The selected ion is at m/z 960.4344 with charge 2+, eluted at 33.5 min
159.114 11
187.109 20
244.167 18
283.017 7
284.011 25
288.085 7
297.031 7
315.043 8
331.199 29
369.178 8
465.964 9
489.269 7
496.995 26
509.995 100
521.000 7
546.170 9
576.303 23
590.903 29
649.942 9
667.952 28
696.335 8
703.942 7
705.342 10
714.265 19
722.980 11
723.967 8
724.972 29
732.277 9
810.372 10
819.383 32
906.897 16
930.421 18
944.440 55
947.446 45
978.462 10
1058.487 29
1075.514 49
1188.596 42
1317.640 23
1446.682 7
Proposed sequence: SVGDDEELQQNESGTSPK
Conf.: very high
Formula: C76H122N22O36
Matched intensity: 48%
Bonds covered: 12 of 17
Protein match: Zinc finger protein 40 (HIVEP1, P15822)
Position in protein: 1036-1053
Species: Homo sapiens
Neutral mass: 1918.854 Da
Stretches of unproven order: S1-V2, G3-D5, G14-T15, P17-K18
Fragment ions: a2 (159.114); b2 (187.109); y2 (244.167); int(GDD) (288.085); y3 (331.199); y5 (489.269); y6 (576.303); y7 (705.342); b7-H2O (714.265); b7 (732.277); y8 (819.383); y9-NH3 (930.421); y9 (947.446); y10-NH3 (1058.487); y10 (1075.514); y11 (1188.596); y12 (1317.640); y13 (1446.682)

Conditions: Organism: Homo sapiens. Protease: trypsin. Tandem mass spectra were obtained by HCD.